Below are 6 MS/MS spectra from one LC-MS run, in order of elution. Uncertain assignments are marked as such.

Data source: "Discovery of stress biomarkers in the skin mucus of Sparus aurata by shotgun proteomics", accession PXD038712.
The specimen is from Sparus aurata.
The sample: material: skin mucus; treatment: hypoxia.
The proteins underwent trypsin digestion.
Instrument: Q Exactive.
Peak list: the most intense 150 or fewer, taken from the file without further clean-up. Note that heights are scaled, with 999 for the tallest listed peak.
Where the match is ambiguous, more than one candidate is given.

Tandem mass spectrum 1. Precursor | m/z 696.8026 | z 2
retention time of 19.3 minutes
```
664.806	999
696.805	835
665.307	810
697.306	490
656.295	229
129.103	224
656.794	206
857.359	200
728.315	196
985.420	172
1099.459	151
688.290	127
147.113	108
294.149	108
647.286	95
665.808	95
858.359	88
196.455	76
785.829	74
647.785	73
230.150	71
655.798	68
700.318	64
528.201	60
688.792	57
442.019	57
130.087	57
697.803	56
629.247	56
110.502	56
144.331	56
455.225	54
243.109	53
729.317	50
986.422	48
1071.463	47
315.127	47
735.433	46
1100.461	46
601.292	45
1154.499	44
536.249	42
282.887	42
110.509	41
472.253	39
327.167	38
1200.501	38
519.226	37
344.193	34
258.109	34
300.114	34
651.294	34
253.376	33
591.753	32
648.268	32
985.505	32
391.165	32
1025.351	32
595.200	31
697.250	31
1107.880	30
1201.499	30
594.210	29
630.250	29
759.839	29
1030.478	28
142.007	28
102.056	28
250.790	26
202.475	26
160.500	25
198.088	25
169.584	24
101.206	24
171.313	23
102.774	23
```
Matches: no reliable match

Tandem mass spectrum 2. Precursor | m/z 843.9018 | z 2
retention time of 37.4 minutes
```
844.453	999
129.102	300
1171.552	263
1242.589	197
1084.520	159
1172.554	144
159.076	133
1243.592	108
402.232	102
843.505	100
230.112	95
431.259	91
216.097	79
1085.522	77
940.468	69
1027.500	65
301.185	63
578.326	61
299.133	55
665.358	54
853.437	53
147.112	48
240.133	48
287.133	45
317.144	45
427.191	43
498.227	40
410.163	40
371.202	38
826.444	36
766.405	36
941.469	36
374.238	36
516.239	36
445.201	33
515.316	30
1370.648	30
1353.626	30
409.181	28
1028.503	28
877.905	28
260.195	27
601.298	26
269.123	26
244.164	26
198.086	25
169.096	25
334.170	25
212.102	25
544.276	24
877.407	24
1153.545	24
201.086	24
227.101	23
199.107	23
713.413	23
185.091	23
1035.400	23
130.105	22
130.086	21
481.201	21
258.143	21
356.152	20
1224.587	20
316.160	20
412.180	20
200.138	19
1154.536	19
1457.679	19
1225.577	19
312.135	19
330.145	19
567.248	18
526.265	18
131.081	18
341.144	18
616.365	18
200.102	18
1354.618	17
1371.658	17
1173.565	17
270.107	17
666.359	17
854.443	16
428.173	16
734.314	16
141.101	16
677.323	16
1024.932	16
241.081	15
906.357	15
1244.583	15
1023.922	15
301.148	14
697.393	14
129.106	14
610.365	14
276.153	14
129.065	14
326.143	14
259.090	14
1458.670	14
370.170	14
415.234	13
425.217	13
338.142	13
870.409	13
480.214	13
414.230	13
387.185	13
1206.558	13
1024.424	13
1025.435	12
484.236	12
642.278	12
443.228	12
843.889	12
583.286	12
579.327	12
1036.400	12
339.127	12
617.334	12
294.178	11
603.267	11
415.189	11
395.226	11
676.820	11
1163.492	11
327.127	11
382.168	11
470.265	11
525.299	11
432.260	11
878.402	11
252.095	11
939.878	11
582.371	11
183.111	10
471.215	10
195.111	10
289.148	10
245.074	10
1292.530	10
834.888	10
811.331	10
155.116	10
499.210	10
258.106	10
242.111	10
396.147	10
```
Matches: unassigned

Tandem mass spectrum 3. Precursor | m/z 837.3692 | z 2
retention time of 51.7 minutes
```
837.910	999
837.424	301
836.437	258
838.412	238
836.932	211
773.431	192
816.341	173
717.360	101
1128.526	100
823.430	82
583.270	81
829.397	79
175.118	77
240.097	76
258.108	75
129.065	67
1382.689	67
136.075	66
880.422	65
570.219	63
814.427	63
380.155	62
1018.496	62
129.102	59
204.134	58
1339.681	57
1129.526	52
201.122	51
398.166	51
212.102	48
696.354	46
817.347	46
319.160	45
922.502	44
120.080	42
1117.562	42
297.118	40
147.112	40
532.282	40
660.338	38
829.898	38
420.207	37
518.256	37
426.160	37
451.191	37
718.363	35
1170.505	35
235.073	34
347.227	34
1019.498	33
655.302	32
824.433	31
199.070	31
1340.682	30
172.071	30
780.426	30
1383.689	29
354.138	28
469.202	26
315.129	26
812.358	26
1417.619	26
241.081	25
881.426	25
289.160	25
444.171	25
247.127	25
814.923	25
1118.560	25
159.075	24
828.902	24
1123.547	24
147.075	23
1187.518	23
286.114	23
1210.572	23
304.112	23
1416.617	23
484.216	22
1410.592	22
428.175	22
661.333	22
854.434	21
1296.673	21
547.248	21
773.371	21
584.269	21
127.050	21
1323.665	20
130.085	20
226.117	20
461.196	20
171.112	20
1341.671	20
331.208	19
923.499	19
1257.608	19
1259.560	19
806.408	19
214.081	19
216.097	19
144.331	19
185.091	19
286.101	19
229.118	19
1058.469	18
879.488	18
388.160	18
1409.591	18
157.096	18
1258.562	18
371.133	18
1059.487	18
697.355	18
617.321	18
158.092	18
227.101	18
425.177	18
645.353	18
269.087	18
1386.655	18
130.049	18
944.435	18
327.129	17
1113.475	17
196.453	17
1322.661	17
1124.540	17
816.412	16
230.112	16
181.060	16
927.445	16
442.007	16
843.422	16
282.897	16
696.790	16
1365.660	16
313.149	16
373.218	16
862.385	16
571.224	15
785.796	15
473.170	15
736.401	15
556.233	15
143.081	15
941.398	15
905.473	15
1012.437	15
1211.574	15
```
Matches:
  EQGTAENKPPEMDID	99%
Explained peaks:
229.12: y2-H2O
230.11: a2
240.10: b2-H2O
241.08: b2-NH3
247.13: y2
258.11: b2
297.12: b3-H2O
315.13: b3
398.17: b4-H2O
469.20: b5-H2O
816.34: y7
817.35: y7 iso1
944.44: y8
1058.47: y9
1170.51: y10-NH3
1187.52: y10
1258.56: y11
1259.56: y11 iso1
1409.59: b13-H2O
1410.59: b13-NH3
1416.62: y13
1417.62: y13 iso1

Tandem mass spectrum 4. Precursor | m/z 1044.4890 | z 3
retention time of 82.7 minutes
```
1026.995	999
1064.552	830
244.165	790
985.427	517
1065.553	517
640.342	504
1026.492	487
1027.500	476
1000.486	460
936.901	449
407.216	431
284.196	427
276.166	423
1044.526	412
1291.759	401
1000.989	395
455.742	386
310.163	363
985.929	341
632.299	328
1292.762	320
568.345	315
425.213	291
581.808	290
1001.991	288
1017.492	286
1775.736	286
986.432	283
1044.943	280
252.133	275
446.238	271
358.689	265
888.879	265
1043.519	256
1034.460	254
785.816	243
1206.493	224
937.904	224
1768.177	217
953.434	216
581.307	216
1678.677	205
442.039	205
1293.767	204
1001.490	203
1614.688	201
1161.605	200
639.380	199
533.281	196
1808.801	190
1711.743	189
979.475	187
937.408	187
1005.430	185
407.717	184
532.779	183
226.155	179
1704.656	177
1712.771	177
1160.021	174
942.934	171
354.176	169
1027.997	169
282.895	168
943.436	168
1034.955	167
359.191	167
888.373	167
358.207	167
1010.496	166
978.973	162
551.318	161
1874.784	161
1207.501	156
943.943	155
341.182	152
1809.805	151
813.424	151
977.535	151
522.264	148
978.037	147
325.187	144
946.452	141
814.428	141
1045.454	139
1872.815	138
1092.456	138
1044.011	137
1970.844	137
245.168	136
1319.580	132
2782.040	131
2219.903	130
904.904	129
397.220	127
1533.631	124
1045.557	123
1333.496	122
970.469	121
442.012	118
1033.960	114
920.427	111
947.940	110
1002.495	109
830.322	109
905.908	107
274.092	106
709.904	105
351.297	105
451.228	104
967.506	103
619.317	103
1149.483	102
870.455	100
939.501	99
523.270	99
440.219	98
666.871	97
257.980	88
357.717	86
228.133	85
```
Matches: no peptide assigned

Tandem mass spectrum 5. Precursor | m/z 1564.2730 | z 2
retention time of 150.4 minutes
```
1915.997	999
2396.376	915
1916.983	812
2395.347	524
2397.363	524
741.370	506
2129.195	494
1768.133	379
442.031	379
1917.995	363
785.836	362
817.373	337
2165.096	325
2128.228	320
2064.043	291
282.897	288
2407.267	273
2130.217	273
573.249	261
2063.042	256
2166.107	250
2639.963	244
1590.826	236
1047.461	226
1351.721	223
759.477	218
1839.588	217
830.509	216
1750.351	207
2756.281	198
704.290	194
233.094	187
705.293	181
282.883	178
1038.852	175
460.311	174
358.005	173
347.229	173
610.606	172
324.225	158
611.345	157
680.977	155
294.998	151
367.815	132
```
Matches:
  TTSEATMLETFPDINTTANGMAALWLLSK	90%
Explained peaks:
347.23: y3
460.31: y4
573.25: b6-H2O
704.29: b7-H2O
705.29: b7-H2O iso1
759.48: y6
817.37: b8-H2O
830.51: y7
1047.46: b10-H2O
1590.83: y15
1916.00: y18
2063.04: y19
2064.04: y19 iso1

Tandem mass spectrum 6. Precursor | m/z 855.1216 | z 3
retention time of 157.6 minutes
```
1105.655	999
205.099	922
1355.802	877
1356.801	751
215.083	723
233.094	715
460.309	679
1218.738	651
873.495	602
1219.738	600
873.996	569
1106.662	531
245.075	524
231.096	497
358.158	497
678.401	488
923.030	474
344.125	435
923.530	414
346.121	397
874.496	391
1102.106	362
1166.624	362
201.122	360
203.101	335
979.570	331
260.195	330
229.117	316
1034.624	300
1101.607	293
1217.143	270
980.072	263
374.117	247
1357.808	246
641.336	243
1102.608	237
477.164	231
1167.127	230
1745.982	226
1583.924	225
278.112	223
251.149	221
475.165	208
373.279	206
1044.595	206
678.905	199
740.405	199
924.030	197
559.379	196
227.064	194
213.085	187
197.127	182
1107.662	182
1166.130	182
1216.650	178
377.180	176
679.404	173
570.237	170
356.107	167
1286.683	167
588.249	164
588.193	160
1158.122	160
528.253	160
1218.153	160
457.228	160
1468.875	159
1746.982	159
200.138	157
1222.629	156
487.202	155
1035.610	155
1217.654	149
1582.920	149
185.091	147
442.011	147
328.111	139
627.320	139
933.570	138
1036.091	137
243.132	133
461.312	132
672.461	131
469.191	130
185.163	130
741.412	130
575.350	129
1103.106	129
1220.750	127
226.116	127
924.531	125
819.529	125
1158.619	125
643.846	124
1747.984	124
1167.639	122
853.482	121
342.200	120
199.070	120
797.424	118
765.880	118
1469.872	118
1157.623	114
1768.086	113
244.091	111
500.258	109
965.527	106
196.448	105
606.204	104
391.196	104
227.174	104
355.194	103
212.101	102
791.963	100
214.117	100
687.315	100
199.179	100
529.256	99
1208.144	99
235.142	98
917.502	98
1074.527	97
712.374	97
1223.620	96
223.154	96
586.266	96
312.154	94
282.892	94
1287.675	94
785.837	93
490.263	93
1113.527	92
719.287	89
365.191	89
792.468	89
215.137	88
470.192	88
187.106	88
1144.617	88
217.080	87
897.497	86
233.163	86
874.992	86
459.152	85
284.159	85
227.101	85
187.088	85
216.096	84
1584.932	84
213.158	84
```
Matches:
  MTEDELVYNIHLATNFLVSLLK	99%
Explained peaks:
185.16: int(LV-CO)
187.11: int(VS)
199.18: int(LL-CO)
201.12: int(SL)
203.10: int(TE-CO)
205.10: a2
213.09: int(TE-H2O)
213.16: int(LV)
215.08: b2-H2O
215.14: int(EL-CO)
216.10: int(TN)
217.08: int(ED-CO)
223.15: int(IH-CO)
227.06: int(ED-H2O)
227.17: int(LL)
231.10: int(TE)
233.09: b2
243.13: int(EL)
245.08: int(ED)
251.15: int(IH)
260.20: y2
278.11: int(YN)
328.11: int(TED-H2O)
342.20: int(ELV)
344.13: b3-H2O
346.12: int(TED)
356.11: int(EDE-H2O)
358.16: int(DEL)
365.19: int(NIH)
373.28: y3
374.12: int(EDE)
377.18: int(VYN)
391.20: int(YNI)
457.23: int(DELV)
459.15: b4-H2O
460.31: y4
461.31: y4 iso1
475.17: int(TEDE)
477.16: b4
487.20: int(EDEL)
490.26: int(LVYN)
528.25: int(YNIH)
529.26: int(YNIH) iso1
559.38: y5
588.19: b5-H2O
606.20: b5
672.46: y6
678.40: y12 2+
678.91: y12 2+ iso1
679.40: y12 2+ iso2
719.29: b6
791.96: y14 2+
792.47: y14 2+ iso1
819.53: y7
873.50: y15 2+
874.00: y15 2+ iso1
874.50: y15 2+ iso2
874.99: y15 2+ iso3
923.03: y16 2+
923.53: y16 2+ iso1
924.03: y16 2+ iso2
924.53: y16 2+ iso3
933.57: y8
979.57: y17 2+
980.07: y17 2+ iso1
1034.62: y9
1101.61: y19 2+
1102.11: y19 2+ iso1
1102.61: y19 2+ iso2
1103.11: y19 2+ iso3
1105.66: y10
1106.66: y10 iso1
1107.66: y10 iso2
1157.62: y20-NH3 2+
1158.12: y20-NH3 2+ iso1
1158.62: y20-NH3 2+ iso2
1166.13: y20 2+
1166.62: y20 2+ iso1
1167.13: y20 2+ iso2
1167.64: y20 2+ iso3
1208.14: y21-NH3 2+
1216.65: y21 2+
1217.14: y21 2+ iso1
1217.65: y21 2+ iso2
1218.15: y21 2+ iso3
1218.74: y11
1219.74: y11 iso1
1220.75: y11 iso2
1355.80: y12
1356.80: y12 iso1
1357.81: y12 iso2
1468.88: y13
1469.87: y13 iso1
1582.92: y14
1583.92: y14 iso1
1584.93: y14 iso2
1745.98: y15
1746.98: y15 iso1
1747.98: y15 iso2